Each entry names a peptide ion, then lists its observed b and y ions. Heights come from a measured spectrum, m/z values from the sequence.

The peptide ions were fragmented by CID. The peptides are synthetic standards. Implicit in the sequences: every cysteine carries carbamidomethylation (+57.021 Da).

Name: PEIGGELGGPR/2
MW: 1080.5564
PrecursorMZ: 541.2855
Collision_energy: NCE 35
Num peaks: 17
227.10 45 b2
272.17 1 y2
329.19 5 y3
340.19 16 b3
386.21 12 y4
397.21 3 b4
428.24 5 y9²⁺
454.23 1 b5
499.30 12 y5
583.27 6 b6
628.34 4 y6
685.36 16 y7
696.36 6 b7
742.38 76 y8
753.38 2 b8
855.47 100 y9
984.51 9 y10

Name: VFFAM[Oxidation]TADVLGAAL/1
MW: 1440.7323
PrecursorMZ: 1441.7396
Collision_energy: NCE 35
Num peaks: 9
784.37 2 b7
899.40 10 b8
998.47 21 b9
1048.53 1 y11
1111.55 31 b10
1168.57 12 b11
1195.60 3 y12
1239.61 76 b12
1310.64 100 b13

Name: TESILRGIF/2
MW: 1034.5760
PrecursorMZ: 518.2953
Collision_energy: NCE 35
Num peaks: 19
166.09 27 y1
231.10 43 b2
279.17 2 y2
318.13 7 b3
336.19 6 y3
350.70 1 b6²⁺
379.21 5 b7²⁺
403.25 6 y7²⁺
431.21 7 b4
435.76 63 b8²⁺
467.77 3 y8²⁺
492.29 16 y4
544.30 4 b5
605.38 30 y5
700.40 17 b6
718.46 10 y6
757.42 10 b7
805.49 100 y7
870.50 89 b8

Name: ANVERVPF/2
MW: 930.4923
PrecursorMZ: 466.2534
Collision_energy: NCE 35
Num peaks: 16
166.09 9 y1
186.09 28 b2
263.14 100 y2
285.16 12 b3
335.19 4 b6²⁺
362.21 7 y3
373.71 9 y6²⁺
383.71 23 b7²⁺
414.20 5 b4
430.73 9 y7²⁺
518.31 16 y4
570.30 6 b5
647.35 45 y5
669.37 98 b6
746.42 39 y6
766.42 3 b7

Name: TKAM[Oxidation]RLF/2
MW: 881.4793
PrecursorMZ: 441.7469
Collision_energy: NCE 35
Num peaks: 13
166.09 5 y1
230.15 21 b2
279.17 1 y2
301.19 4 b3
302.67 2 b5²⁺
327.18 6 y5²⁺
359.21 26 b6²⁺
391.22 20 y6²⁺
435.27 5 y3
582.31 12 y4
604.32 2 b5
653.34 100 y5
717.41 6 b6